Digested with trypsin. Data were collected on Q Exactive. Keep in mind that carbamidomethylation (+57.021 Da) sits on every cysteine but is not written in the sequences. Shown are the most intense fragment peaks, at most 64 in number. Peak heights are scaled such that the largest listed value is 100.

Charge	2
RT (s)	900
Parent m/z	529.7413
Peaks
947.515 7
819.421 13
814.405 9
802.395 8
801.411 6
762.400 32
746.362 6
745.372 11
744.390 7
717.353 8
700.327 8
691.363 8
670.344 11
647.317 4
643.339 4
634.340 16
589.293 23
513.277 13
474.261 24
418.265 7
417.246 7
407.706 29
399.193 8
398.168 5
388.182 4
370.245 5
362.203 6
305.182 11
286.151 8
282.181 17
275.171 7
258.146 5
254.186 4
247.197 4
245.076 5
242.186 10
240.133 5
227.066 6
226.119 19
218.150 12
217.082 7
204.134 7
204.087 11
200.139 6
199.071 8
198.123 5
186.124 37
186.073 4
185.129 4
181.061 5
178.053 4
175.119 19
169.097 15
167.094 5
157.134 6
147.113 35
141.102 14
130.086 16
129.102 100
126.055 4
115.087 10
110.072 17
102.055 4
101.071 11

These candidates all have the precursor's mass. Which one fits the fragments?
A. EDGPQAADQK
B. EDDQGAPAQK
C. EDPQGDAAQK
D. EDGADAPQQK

It is C, EDPQGDAAQK.

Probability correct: 0.99
Interpreted peaks: 147.113 y1 +K, 275.171 y2 +Q, 417.246 y4 +AA, 589.293 y6 +GD, 717.353 y7 +Q, 814.405 y8 +P, 407.706 y8^2, 245.076 b2 +ED, 129.102 y1-H2O, 130.086 y1-NH3, 258.146 y2-NH3, 700.327 y7-NH3, 399.193 y8-NH3^2, 227.066 b2-H2O, 102.055 a1, 217.082 a2, 398.168 internal DPQG, 101.071 immonium Q